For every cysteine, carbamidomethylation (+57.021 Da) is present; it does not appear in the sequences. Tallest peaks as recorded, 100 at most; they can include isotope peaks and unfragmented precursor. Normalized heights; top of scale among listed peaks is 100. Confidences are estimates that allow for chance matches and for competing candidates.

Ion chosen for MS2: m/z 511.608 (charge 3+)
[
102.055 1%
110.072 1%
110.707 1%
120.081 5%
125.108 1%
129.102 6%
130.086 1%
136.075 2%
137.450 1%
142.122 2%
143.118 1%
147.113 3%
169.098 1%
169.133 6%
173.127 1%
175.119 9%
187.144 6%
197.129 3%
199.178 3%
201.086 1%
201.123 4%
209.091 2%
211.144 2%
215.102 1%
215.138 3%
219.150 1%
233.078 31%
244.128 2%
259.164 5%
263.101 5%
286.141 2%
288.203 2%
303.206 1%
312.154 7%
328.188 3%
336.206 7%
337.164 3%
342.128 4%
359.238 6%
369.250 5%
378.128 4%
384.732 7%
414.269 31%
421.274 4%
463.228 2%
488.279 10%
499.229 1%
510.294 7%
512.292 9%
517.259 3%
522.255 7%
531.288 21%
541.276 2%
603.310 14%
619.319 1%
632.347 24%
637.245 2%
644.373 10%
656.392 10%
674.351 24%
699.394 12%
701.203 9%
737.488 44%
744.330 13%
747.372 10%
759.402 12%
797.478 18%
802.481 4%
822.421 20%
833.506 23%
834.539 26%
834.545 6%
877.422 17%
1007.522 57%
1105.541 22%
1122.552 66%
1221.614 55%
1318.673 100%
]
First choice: LTPVDLFDDRSVR 99%
Elemental formula: C67H109N19O22; Monoisotopic mass: 1531.7995 Da; Share of listed intensity explained: 45%; Cleavages seen: 8 of 12; Neutral mass: 1531.802 Da; Peptide ends: one end was not made by the enzyme; Stretches of unproven order: L1-T2, L6-F7, R10-V12
Annotated peaks: 175.119 = y1, 259.164 = y4++, 632.347 = y5, 747.372 = y6, 1007.522 = y8, 1122.552 = y9, 1221.614 = y10, 1318.673 = y11, 215.138 = b2, 877.422 = y7-NH3, 197.129 = b2-H2O, 187.144 = a2, 215.102 = int. VD, 263.101 = int. FD, 312.154 = int. PVD, 328.188 = int. VDL, 378.128 = int. FDD, 120.081 = imm. F

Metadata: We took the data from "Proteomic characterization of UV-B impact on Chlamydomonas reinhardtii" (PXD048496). Species sampled: Chlamydomonas reinhardtii. Conditions of this sample: material: cells, membrane-enriched pellet; treatment: UV-B; time: 16 h; medium: High Salt Medium. Enzymatic digestion was performed using trypsin. Analysis was carried out on Q Exactive HF.